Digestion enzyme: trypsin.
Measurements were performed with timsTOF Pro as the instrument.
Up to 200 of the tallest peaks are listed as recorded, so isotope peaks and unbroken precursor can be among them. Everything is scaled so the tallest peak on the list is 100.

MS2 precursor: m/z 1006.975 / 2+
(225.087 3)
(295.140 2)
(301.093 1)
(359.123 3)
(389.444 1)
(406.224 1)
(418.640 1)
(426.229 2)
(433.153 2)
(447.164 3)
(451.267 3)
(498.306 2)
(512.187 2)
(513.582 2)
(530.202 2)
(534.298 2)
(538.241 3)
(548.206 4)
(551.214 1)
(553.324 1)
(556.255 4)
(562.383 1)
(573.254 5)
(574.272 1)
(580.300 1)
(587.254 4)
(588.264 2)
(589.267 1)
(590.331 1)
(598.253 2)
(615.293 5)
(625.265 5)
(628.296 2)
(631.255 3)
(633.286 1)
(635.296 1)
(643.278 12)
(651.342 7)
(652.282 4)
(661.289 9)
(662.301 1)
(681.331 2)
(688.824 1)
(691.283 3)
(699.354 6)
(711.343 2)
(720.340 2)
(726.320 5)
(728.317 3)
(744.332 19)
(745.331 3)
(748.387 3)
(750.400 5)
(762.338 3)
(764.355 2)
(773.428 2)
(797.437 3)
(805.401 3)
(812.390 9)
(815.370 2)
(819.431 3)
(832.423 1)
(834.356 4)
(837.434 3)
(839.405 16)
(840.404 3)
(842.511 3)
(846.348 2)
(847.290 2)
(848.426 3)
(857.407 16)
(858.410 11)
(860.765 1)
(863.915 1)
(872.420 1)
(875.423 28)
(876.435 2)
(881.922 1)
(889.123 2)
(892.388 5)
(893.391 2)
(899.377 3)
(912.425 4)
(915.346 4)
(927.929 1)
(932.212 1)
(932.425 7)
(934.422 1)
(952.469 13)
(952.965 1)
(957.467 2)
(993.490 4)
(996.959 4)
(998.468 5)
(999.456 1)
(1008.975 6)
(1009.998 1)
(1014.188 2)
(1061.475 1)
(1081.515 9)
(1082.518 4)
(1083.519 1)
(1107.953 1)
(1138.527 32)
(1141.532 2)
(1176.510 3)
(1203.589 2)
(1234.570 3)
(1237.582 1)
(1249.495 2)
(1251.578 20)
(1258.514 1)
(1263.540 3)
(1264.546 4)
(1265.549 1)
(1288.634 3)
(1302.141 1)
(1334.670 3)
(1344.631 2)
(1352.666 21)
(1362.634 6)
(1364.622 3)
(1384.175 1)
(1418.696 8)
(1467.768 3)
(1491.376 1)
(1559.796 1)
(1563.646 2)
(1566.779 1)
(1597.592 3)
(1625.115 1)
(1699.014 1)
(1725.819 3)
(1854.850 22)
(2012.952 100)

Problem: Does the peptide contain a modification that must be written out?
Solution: Yes, this peptide carries carbamidomethylation on C5.

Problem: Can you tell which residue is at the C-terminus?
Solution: Arginine, symbol R.

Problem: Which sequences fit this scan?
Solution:
  SAAGC[+57.0215]TITLGEDSVAEYLR | high

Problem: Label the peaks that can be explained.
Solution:
447.16 b5
451.27 y3
530.20 b6-H2O
548.21 b6
580.30 y4
643.28 b7-H2O
651.34 y5
661.29 b7
744.33 b8-H2O
745.33 b8-H2O isotope
750.40 y6
762.34 b8
819.43 y7-H2O
837.43 y7
857.41 b9-H2O
858.41 b9-H2O isotope
863.92 y15 2+
875.42 b9
927.93 y17 2+
932.43 b10
952.47 y8
998.47 p-NH3 2+
1061.48 b11
1081.52 y9
1082.52 y9 isotope
1083.52 y9 2nd isotope
1138.53 y10
1176.51 b12
1234.57 y11-NH3
1263.54 b13
1334.67 y12-H2O
1344.63 b14-H2O
1352.67 y12
1362.63 b14
1566.78 y14
1854.85 y17
2012.95 p